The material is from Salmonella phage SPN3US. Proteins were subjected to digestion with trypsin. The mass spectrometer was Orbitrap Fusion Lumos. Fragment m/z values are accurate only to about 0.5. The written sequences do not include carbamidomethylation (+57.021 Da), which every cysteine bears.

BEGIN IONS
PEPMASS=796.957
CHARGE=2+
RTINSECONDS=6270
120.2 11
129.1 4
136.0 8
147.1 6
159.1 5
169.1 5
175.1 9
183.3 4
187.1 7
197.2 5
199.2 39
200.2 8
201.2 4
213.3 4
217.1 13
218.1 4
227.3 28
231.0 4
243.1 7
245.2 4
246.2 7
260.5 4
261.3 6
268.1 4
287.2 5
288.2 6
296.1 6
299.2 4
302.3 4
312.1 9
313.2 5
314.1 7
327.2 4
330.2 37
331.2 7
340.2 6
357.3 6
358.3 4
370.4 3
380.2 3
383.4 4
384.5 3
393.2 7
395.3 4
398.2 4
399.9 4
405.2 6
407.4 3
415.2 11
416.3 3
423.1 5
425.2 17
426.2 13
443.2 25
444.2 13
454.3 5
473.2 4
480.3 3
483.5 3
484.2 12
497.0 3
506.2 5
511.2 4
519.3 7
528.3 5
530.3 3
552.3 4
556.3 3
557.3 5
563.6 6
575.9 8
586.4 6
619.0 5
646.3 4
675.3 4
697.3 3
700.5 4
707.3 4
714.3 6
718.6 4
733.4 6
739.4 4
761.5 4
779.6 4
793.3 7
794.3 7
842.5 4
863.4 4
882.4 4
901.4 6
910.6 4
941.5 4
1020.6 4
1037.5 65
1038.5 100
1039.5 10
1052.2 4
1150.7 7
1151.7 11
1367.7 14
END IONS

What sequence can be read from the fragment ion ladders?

At charge 2+, a precursor m/z of 796.957 gives a neutral mass of 1591.899 Da.

Take water plus a proton (19.018) as the start and read the y series from the C-terminus:
y1 175.1: +156.1 = R
y2 246.2: +71.1 = A
y3 393.2: +147.0 = F
y4 506.2: +113.0 = L/I
y(n) 1037.5: +531.3 = residues not identified by this step
y(n) 1150.7: +113.2 = L/I
Last y ion to MH+: 442.2 = residues not identified by this step

b series, read from the N-terminus, starting from a proton (1.007):
b2 227.3: +226.3 = a gap that fits E + P, or L/I + L/I (order open)
b3 314.1: +86.8 = S
b4 443.2: +129.1 = E
b5 556.3: +113.1 = L/I

That gives <gap 226.3>SEL<gap 531.3>LFAR; these steps do not settle the rest. Leu and Ile weigh the same, so both are written L.

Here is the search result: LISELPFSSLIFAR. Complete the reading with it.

- LI: calculated 226.168, observed 226.3
- PFSSL: calculated 531.269, observed 531.3
Calculated mass 1591.897 Da; observed 1591.899 Da.

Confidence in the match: near certain, 99%
Fragment annotation: 120.2 -> imm. F, 175.1 -> y1, 199.2 -> a2, 227.3 -> b2, 246.2 -> y2, 314.1 -> b3, 393.2 -> y3, 415.2 -> a4, 425.2 -> b4-H2O, 443.2 -> b4, 506.2 -> y4, 528.3 -> a5, 556.3 -> b5, 1020.6 -> y9-NH3, 1037.5 -> y9, 1150.7 -> y10